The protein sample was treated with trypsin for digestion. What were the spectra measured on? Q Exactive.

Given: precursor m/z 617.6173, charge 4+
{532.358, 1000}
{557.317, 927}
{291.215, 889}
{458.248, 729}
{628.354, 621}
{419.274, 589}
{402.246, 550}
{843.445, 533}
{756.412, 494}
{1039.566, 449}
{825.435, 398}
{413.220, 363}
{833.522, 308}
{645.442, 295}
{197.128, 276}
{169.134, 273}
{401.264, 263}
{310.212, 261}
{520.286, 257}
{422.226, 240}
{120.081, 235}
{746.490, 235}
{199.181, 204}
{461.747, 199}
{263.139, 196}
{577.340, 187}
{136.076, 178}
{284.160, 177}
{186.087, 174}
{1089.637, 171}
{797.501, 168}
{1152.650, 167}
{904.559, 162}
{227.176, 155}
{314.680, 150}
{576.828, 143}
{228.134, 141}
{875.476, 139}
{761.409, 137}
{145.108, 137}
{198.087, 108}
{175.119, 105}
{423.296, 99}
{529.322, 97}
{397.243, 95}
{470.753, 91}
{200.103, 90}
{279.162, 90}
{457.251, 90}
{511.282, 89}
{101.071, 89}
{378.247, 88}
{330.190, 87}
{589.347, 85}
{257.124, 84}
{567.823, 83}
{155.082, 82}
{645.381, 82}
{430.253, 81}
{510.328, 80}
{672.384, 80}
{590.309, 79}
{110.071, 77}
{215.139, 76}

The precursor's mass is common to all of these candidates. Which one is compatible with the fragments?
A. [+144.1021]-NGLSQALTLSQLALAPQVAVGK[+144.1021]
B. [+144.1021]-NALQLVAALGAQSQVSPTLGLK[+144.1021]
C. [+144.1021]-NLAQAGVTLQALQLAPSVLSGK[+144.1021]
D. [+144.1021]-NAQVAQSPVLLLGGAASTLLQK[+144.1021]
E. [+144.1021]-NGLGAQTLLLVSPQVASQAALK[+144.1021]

Selected: D, [+144.1021]-NAQVAQSPVLLLGGAASTLLQK[+144.1021]. b and y ions matched to peaks: 1 for A, 2 for B, 1 for C, 16 for D and 2 for E.

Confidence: 99%
Peaks accounted for: 291.22 (y1+ +K[+144.1021]), 419.27 (y2+ +Q), 532.36 (y3+ +L), 645.44 (y4+ +L), 746.49 (y5+ +T), 833.52 (y6+ +S), 904.56 (y7+ +A), 1089.64 (y10+ +GGA), 330.19 (b2+ +[+144.1021]-NA), 458.25 (b3+ +Q), 557.32 (b4+ +V), 628.35 (b5+ +A), 756.41 (b6+ +Q), 843.45 (b7+ +S), 1039.57 (b9+ +PV), 1152.65 (b10+ +L), 401.26 (y2-H2O+), 402.25 (y2-NH3+), 825.44 (b7-H2O+), 430.25 (a3+), 529.32 (a4+), 169.13 (internal PV-CO), 186.09 (internal GGA), 197.13 (internal PV), 199.18 (internal LL-CO), 200.10 (internal AQ), 215.14 (internal TL), 227.18 (internal LL), 228.13 (internal QV), 257.12 (internal GGAA), 284.16 (internal SPV), 310.21 (internal PVL), 397.24 (internal SPVL), 423.30 (internal PVLL), 101.07 (imm. Q), 145.11 (intact tag)